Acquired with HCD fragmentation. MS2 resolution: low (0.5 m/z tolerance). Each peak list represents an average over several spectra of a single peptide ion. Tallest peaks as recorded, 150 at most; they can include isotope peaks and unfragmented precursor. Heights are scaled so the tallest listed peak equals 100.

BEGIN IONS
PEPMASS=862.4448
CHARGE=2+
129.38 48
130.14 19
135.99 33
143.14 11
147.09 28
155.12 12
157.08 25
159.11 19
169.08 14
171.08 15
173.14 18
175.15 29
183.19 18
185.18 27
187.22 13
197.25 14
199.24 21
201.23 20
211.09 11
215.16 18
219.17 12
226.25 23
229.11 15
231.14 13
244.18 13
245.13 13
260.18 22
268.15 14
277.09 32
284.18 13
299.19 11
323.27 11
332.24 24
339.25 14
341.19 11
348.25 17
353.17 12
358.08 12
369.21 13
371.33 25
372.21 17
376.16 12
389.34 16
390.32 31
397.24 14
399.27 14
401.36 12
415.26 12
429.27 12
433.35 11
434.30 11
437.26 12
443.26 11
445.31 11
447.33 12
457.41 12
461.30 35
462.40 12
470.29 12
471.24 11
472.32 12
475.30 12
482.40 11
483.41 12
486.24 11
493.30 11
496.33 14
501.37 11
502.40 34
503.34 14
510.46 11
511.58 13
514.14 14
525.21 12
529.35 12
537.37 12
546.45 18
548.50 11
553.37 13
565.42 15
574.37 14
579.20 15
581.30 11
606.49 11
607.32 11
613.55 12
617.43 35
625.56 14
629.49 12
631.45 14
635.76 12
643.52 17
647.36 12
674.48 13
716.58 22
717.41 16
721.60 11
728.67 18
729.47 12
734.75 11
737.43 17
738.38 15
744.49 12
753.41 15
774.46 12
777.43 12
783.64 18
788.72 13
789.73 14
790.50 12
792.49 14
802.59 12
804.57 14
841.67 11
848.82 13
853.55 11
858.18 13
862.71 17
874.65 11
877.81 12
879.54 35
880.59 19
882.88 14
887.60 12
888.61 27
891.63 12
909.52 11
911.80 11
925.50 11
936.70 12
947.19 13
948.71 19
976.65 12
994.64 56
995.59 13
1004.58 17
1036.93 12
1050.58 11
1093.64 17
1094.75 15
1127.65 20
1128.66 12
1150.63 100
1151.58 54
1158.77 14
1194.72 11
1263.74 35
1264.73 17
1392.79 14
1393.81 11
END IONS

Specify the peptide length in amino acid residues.
Residue count: 15.

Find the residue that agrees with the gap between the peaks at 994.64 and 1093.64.
The spacing comes out at 99.00. That corresponds to valine (V), residue mass 99.07.

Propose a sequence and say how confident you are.
LAM(ox)ELGVDYVDIELK
Estimated confidence: secure, 99%

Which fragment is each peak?
immonium Y = 135.99 | y1 = 147.09 | b2 = 185.18 | y2 = 260.18 | b3 = 332.24 | y3-H2O = 371.33 | y3 = 389.34 | b4-H2O = 443.26 | b4 = 461.30 | b4 isotope = 462.40 | y4 = 502.40 | y4 isotope = 503.34 | b5 = 574.37 | y5 = 617.43 | b6 = 631.45 | y6 = 716.58 | p-H2O²⁺ = 853.55 | y7 = 879.54 | y7 isotope = 880.59 | y8 = 994.64 | y8 isotope = 995.59 | y9 = 1093.64 | y9 isotope = 1094.75 | y10 = 1150.63 | y10 isotope = 1151.58 | y11 = 1263.74 | y11 isotope = 1264.73 | y12 = 1392.79 | y12 isotope = 1393.81

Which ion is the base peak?
m/z 1150.63 = y10; the last 10 residues (GVDYVDIELK), charge 1+.